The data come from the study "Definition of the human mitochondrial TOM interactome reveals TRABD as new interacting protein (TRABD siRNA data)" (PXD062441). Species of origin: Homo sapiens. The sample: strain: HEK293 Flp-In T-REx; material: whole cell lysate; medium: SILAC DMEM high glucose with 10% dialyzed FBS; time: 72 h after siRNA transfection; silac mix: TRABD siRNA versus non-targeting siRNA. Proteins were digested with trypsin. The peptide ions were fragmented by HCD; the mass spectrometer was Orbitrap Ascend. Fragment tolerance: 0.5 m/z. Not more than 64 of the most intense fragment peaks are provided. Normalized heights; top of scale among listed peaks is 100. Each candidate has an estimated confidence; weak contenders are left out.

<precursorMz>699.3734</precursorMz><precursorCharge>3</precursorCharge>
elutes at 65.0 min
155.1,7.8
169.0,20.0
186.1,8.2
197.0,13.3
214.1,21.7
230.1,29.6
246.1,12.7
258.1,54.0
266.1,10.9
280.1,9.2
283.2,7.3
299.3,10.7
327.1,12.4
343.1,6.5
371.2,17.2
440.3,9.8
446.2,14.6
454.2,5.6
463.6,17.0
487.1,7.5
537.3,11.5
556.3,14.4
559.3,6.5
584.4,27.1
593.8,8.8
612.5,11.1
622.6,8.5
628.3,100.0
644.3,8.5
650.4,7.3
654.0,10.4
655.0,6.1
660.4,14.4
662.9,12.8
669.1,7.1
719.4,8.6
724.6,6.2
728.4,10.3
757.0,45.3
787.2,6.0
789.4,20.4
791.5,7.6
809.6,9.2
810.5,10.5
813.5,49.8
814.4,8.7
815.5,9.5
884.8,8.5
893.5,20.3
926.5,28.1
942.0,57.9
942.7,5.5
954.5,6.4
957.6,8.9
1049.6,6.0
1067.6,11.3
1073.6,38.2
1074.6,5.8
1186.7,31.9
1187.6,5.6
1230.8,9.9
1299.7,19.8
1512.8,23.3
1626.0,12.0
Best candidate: VNPC[Carbamidomethyl]IGGVILFHETLYQK[Label:13C(6)15N(2)]
Conf.: 99%
Mods: carbamidomethylation on C4 and a heavy SILAC label on K18 | Precursor mass error: -1.5 ppm | Intensity explained: 61% | Neutral mass: 2095.098 Da
What each peak is:
- y16+++, 628.3
- y16++, 942.0
- y14++, 813.5
- y13++, 757.0
- y8, 1073.6
- y9, 1186.7
- y7, 926.5
- b5, 584.4
- y13, 1512.8
- b2, 214.1
- y6, 789.4
- y15++ or b9-NH3, 893.5
- y10, 1299.7
- y3, 446.2
- y5, 660.4
- b2-NH3, 197.0
- y14, 1626.0
- y2-NH3, 266.1
- y12++, 728.4
- y4++, 280.1
- y9++, 593.8
- b13++ or y12-H2O++, 719.4
- a2, 186.1
- y1, 155.1
- y10++, 650.4
- y4, 559.3
- y8 13C, 1074.6
- b4-NH3, 454.2
- y9 13C, 1187.6